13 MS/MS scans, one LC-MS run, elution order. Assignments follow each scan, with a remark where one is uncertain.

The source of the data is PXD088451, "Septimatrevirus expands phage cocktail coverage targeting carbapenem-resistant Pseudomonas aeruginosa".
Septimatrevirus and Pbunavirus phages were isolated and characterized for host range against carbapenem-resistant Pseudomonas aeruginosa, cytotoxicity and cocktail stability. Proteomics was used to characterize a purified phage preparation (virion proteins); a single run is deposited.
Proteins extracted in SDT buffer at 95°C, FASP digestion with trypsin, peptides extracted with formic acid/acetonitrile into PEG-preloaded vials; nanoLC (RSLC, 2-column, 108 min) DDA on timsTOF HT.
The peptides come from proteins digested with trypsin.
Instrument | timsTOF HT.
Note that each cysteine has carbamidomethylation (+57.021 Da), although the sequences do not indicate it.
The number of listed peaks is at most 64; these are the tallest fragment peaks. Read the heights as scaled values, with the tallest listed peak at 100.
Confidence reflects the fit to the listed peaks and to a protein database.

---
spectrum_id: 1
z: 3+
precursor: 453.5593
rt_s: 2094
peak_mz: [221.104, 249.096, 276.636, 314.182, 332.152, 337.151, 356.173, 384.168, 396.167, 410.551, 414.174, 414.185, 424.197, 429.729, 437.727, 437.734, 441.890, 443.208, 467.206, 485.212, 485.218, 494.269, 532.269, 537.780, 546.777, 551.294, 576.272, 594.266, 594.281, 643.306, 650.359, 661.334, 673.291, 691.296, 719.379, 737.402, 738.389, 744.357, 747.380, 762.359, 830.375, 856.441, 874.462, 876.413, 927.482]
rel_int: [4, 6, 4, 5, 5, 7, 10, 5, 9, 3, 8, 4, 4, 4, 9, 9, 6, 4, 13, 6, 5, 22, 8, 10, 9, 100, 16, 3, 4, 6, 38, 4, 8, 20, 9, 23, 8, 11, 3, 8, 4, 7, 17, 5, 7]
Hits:
#1 EHFAHSVGYVGR: 0.99
Formula: C61H87N19O17
Calculated mass: 1357.6527 Da
Bonds covered: 6 of 11
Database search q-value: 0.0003
Matched peaks:
249.096  b2-H2O
314.182  y3-NH3
396.167  b3-H2O
414.174  b3
424.197  b8-H2O++
437.727  y8++
467.206  b4-H2O
485.212  b4
494.269  y4
537.780  y10-H2O++
546.777  y10++
551.294  y5
650.359  y6
691.296  b6-H2O
719.379  y7-H2O
856.441  y8-H2O
927.482  y9-H2O

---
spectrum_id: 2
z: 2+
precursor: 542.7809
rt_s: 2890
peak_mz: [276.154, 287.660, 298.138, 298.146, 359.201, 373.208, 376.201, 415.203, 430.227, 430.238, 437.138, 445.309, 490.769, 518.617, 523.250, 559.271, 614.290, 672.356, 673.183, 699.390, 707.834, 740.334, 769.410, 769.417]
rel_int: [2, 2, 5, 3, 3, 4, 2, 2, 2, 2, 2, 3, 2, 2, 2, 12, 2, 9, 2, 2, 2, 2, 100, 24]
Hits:
#1 DSLPLEGPEK: 0.99
Formula: C47H77N11O18
Calculated mass: 1083.5448 Da
Bonds covered: 6 of 9
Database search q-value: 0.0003
Matched peaks:
276.154  y2
298.138  b3-H2O
373.208  y3
376.201  y7-H2O++
430.227  y4
559.271  y5
672.356  y6
769.410  y7

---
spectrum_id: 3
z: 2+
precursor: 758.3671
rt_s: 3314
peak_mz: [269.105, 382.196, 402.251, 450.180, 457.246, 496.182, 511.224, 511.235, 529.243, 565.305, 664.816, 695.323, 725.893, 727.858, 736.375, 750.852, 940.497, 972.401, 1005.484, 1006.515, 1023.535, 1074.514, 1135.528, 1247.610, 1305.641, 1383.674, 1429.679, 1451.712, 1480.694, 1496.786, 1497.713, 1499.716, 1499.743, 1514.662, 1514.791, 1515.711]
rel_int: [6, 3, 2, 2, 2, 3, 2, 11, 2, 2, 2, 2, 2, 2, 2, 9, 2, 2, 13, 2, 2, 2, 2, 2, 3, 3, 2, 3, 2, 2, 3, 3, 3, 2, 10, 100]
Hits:
#1 MHLEPGM(ox)SLPMTR: 0.50
#2 MHLEPGMSLPM(ox)TR: 0.40
Localization is not certain.
Matched peaks, taking the likeliest candidate:
269.105  b2
382.196  b3
511.235  b4
1005.484  y9
1247.610  y11
1515.711  parent

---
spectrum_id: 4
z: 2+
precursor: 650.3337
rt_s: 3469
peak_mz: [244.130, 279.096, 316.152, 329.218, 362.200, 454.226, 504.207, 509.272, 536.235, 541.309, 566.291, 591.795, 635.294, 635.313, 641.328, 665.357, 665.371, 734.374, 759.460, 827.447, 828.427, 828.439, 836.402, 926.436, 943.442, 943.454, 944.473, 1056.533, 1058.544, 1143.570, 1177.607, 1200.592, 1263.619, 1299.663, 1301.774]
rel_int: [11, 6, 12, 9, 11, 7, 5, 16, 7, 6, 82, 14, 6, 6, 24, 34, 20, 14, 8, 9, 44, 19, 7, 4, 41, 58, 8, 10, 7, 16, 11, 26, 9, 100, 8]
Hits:
#1 VGSLDYVGFSQK: 0.99
Formula: C59H90N14O19
Calculated mass: 1298.6507 Da
Bonds covered: 9 of 11
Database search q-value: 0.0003
Matched peaks:
244.130  b3
279.096  internal-DY
316.152  internal-SLD
362.200  y3
454.226  b5-H2O
509.272  y4
566.291  y5
591.795  y11-H2O++
635.294  b6
641.328  parent-H2O++
665.357  y6
734.374  b7
828.427  y7
926.436  y8-NH3
943.454  y8
1056.533  y9
1143.570  y10
1200.592  y11
1299.663  parent

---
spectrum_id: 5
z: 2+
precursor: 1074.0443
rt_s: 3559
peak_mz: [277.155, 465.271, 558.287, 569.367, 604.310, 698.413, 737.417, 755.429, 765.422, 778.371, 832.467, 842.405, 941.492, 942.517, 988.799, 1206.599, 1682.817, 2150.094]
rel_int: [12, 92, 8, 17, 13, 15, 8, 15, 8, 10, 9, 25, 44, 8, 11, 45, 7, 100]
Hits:
#1 ATLGLIEGGEPPPHMETQAAK: 0.90
Formula: C93H151N25O31S
Calculated mass: 2146.0729 Da
Bonds covered: 5 of 20
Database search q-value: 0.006
Matched peaks:
569.367  b6
698.413  b7
737.417  b8-H2O
755.429  b8
778.371  y7
941.492  b10
1206.599  y11

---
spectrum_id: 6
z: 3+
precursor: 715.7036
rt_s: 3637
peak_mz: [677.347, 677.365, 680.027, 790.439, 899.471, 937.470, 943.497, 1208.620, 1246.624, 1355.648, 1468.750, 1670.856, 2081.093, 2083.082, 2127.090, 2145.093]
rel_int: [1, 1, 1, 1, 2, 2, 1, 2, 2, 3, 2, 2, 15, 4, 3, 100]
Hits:
#1 GFNRPLVDTAHM(ox)LQSISSR: 0.90
Formula: C91H149N29O29S
Calculated mass: 2144.0797 Da
Bonds covered: 5 of 18
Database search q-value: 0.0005
Matched peaks:
677.365  y6
790.439  y7
899.471  b8
937.470  y8
1208.620  b11
1246.624  y11
1355.648  b12
1468.750  b13
1670.856  y15
2145.093  parent

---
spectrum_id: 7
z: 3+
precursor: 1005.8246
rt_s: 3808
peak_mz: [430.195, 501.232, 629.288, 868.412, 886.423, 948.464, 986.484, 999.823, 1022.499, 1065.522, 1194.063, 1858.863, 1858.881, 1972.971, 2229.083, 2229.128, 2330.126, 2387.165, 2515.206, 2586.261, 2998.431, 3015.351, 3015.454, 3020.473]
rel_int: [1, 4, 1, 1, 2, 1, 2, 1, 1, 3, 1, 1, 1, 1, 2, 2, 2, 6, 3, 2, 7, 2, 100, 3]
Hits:
#1 TAQEAQGTVSALNAGGSHPQIDFTSVSGER: 0.90
Formula: C125H199N39O48
Calculated mass: 3014.4330 Da
Bonds covered: 8 of 29
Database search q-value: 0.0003
Matched peaks:
430.195  b4
501.232  b5
629.288  b6
868.412  b9-H2O
886.423  b9
986.484  y19++
999.823  parent-H2O+++
1065.522  y21++
1194.063  y24++
1858.863  y18
2229.083  y22
2330.126  y23
2387.165  y24
2515.206  y25
2586.261  y26

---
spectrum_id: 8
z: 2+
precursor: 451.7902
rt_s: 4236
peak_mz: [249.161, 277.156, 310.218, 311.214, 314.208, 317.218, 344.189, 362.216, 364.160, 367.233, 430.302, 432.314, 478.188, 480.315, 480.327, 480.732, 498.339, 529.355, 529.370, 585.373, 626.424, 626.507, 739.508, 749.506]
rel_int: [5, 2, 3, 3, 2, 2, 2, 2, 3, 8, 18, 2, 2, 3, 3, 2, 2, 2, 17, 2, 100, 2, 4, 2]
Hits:
#1 YLPVLGLK: 0.99
Formula: C45H75N9O10
Calculated mass: 901.5637 Da
Bonds covered: 5 of 7
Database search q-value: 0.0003
Matched peaks:
249.161  a2
277.156  b2
317.218  y3
367.233  internal-PVLG
430.302  y4
480.315  internal-PVLGL
529.370  y5
626.424  y6
739.508  y7

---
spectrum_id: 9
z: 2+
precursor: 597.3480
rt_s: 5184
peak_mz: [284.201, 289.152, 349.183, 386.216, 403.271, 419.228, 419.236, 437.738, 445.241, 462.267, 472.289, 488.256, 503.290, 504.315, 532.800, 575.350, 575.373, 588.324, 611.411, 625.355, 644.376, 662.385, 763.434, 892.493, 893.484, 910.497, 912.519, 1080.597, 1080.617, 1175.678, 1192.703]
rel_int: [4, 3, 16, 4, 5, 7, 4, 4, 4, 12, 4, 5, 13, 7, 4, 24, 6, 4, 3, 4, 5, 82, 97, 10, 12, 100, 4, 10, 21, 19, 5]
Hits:
#1 LGIFTSLLSSR: 0.99
Formula: C54H92N14O16
Calculated mass: 1192.6816 Da
Bonds covered: 7 of 10
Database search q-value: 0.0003
Matched peaks:
284.201  b3
349.183  y3
419.228  internal-GIFT
445.241  y4-NH3
462.267  y4
503.290  y9-H2O++
575.350  y5
644.376  y6-H2O
662.385  y6
763.434  y7
892.493  y8-H2O
893.484  y8-NH3
910.497  y8
1080.597  y10

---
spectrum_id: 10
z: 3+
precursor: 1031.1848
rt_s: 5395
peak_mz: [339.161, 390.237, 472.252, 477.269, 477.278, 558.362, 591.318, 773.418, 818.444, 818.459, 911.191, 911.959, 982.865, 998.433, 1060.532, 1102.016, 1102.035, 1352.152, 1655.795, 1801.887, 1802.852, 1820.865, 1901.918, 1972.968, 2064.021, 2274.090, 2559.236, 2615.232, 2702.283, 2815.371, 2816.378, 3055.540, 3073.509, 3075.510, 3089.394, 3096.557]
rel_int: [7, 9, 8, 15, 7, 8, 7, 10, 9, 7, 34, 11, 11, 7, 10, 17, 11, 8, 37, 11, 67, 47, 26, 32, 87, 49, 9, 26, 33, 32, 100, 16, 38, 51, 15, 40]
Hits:
#1 YILSGGNLATEAVFPDTWHGSAMDAINLK: 0.90
Formula: C139H211N35O43S
Calculated mass: 3090.5121 Da
Bonds covered: 11 of 28
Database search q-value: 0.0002
Matched peaks:
390.237  b3
477.269  b4
558.362  y5
591.318  b6
818.444  b8
1102.035  y20++
1655.795  y15
1802.852  y16
1901.918  y17
1972.968  y18
2274.090  y21
2615.232  y25
2702.283  y26
2815.371  y27
2816.378  y27 isotope

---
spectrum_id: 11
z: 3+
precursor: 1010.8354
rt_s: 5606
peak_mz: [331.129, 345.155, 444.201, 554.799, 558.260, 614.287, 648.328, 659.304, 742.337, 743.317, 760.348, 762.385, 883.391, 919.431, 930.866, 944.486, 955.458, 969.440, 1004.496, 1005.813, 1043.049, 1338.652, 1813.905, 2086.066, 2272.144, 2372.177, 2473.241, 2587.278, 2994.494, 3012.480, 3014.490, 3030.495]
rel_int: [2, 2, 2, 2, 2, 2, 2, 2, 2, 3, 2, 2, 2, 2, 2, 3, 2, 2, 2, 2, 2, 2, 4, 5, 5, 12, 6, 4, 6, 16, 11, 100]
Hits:
#1 AGDISNTTWSLAAAYTLDAHTFTLAYQK: 0.90
Formula: C137H204N34O44
Calculated mass: 3029.4771 Da
Bonds covered: 7 of 27
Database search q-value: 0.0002
Matched peaks:
444.201  b5
554.799  y9++
558.260  b6
659.304  b7
742.337  b8-H2O
743.317  b8-NH3
760.348  b8
1043.049  y19++
1813.905  y16
2372.177  y21
2473.241  y22
2587.278  y23
3030.495  parent

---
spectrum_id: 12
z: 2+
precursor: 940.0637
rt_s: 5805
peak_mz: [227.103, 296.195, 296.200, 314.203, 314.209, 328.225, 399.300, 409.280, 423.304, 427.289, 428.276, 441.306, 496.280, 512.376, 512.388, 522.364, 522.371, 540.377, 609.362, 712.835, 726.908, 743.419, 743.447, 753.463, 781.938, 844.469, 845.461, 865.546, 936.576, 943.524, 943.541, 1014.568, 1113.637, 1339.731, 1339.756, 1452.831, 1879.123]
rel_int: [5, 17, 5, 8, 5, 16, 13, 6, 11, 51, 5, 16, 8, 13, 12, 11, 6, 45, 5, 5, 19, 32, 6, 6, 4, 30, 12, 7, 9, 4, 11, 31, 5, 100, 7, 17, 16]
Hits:
#1 VTLILPEVAVTPAGVFPR: 0.90
Formula: C89H147N21O23
Calculated mass: 1878.0979 Da
Bonds covered: 8 of 17
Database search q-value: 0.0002
Matched peaks:
227.103  internal-PE
296.195  b3-H2O
314.209  b3
328.225  internal-TLI
409.280  b4-H2O
427.289  b4
441.306  internal-TLIL
496.280  internal-PEVAV
522.364  b5-H2O
540.377  b5
726.908  y14++
743.419  y7
844.469  y8
865.546  b8
936.576  b9
943.541  y9
1014.568  y10
1113.637  y11
1339.731  y13
1452.831  y14

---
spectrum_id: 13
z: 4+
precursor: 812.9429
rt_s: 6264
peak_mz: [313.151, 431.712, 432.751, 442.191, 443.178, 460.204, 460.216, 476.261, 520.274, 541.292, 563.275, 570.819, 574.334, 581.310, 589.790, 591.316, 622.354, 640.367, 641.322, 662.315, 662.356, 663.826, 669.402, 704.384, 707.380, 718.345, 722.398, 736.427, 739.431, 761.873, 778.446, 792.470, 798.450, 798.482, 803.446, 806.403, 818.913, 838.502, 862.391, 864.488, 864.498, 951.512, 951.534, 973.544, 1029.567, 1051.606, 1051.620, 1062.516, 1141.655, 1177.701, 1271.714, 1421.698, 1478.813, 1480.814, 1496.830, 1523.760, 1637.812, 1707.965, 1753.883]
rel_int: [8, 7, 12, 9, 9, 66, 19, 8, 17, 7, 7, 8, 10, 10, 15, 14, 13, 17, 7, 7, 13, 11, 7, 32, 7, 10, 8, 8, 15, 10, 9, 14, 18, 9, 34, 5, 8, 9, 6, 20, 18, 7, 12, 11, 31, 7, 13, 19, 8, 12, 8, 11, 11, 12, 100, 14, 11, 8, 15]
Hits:
#1 VTYGVAAGSANAYTLTLVPQLQGGLVDGMILR: 0.90
Formula: C145H238N38O44S
Calculated mass: 3247.7275 Da
Bonds covered: 11 of 31
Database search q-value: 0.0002
Matched peaks:
520.274  b5
570.819  y11-H2O++
591.316  b6
662.356  b7
704.384  y6
798.450  y15++
803.446  y7
806.403  b9
973.544  y9
1062.516  b12
1271.714  y12
1421.698  b15-H2O
1478.813  y14-H2O
1496.830  y14
1523.760  b16-NH3